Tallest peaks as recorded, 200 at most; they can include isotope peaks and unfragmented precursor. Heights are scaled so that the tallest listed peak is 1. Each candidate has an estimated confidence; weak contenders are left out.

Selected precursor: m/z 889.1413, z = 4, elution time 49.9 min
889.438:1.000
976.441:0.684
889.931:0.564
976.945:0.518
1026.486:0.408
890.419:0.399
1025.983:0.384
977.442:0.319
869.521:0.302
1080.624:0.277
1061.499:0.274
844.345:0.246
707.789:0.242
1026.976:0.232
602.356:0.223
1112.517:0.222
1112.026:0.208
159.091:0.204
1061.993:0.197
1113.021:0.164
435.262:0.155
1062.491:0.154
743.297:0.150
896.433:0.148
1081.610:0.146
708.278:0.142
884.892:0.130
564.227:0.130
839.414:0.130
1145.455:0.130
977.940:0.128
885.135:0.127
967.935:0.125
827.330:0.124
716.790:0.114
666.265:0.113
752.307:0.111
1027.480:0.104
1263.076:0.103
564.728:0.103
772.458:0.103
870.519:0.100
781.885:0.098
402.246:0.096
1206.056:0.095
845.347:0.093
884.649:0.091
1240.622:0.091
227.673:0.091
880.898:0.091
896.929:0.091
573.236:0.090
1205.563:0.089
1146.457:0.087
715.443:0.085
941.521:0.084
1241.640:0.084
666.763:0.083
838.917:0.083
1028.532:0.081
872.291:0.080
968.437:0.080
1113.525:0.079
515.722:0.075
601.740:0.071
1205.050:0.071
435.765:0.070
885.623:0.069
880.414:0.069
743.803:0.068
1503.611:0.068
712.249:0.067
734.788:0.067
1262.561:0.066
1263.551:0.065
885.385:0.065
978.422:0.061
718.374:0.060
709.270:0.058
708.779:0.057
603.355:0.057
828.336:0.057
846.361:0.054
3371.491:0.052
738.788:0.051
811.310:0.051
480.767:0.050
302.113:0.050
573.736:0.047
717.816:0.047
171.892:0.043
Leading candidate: QC[Carbamidomethyl]RPNGMWDGETAVC[Carbamidomethyl]DNGAGHC[Carbamidomethyl]PNPGISLGAVR (high, 99%)
Modified residues: carbamidomethylation on C2, carbamidomethylation on C15 and carbamidomethylation on C22
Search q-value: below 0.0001
Protein: Complement C2 (C2, P06681)
Location: 130-162
Organism: Homo sapiens
Measured neutral mass: 3552.536 Da
Stretches of unproven order: Q1-M7, G18-H21, P23-N24, S28-L29, G30-R33
Matched peaks:
402.246	y4
602.356	y6 +SL
715.443	y7 +I
772.458	y8 +G
869.521	y9 +P
435.262	y9(2+)
1080.624	y11 +PN
1240.622	y12 +C[Carbamidomethyl]
781.885	y16(2+)
838.917	y17(2+) +N
896.433	y18(2+) +D
976.441	y19(2+) +C[Carbamidomethyl]
1025.983	y20(2+) +V
1061.499	y21(2+) +A
1112.026	y22(2+) +T
1205.050	y24(2+) +GE
1262.561	y25(2+) +D
844.345	b7
515.722	b8(2+) +W
1145.455	b9 +D
573.236	b9(2+)
601.740	b10(2+) +G
666.265	b11(2+) +E
716.790	b12(2+) +T
1503.611	b13 +A
752.307	b13(2+)
967.935	y19-NH3(2+)
827.330	b7-NH3
564.227	b9-H2O(2+)
707.789	b12-H2O(2+)
708.278	b12-NH3(2+)
743.297	b13-H2O(2+)
884.649	precursor-H2O(4+)
884.892	precursor-NH3(4+)
302.113	internal-WD
159.091	imm(W)
435.765	y9(2+)+i
564.728	b9-H2O(2+)+i
573.736	b9(2+)+i
603.355	y6+i
666.763	b11(2+)+i
708.779	b12-NH3(2+)+i
743.803	b13-H2O(2+)+i
828.336	b7-NH3+i
839.414	y17(2+)+i
845.347	b7+i
870.519	y9+i
885.135	precursor-NH3(4+)+i
885.385	precursor-NH3(4+)+2i
896.929	y18(2+)+i
968.437	y19-NH3(2+)+i
976.945	y19(2+)+i
977.442	y19(2+)+2i
977.940	y19(2+)+3i
1026.486	y20(2+)+i
1061.993	y21(2+)+i
1062.491	y21(2+)+2i
1146.457	b9+i

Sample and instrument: The sample analysed here came from Homo sapiens. Sample conditions: material: colon biopsy tissue; clinical group: severe ulcerative colitis; treatment: none (no infliximab history). enzyme=trypsin. Fragment spectra were generated by HCD and measured on Orbitrap Exploris 480.